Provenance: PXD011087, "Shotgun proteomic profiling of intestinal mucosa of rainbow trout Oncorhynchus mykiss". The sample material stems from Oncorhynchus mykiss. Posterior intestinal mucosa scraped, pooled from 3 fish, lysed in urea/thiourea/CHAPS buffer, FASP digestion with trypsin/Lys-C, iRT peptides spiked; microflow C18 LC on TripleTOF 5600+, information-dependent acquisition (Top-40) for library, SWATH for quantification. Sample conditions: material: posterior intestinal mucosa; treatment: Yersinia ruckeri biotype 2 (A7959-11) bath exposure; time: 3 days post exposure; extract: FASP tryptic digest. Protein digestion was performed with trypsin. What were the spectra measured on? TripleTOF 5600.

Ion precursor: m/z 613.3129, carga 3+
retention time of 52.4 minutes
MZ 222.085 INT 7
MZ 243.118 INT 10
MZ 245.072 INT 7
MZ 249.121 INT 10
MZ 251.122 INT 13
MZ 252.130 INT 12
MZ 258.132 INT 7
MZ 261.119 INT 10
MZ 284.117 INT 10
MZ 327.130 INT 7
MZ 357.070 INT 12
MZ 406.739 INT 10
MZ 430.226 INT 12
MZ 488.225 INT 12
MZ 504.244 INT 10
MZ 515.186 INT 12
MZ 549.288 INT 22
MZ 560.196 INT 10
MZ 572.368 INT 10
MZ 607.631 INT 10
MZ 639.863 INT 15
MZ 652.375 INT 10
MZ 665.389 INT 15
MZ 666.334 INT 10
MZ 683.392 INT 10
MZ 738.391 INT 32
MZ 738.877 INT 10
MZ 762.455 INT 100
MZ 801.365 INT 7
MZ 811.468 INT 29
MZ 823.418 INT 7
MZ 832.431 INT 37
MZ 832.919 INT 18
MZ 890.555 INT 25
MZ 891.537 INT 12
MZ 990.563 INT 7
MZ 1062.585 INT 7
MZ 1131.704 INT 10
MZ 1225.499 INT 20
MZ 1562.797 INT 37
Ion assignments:
665.39,y5
762.46,y6 +P
890.56,y7 +K
1131.70,y9 +QL
652.38,y11^2 +GD
738.39,y13^2 +GD
1562.80,y14 +S
832.43,y15^2 +T
823.42,b16-H2O^2
607.63,precursor-NH3^3
Sequence: SSTSGDGDQLKPYLTLR
Confidence: 0.99
Molecular formula: C78H128N22O29; Calculated mass: 1836.9218 Da; Precursor error: -2.7 ppm; Matched intensity: 45%; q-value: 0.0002; Observed mass: 1836.917 Da; Stretches of unproven order: G5-D6, G7-D8, Q9-L10, Y13-R17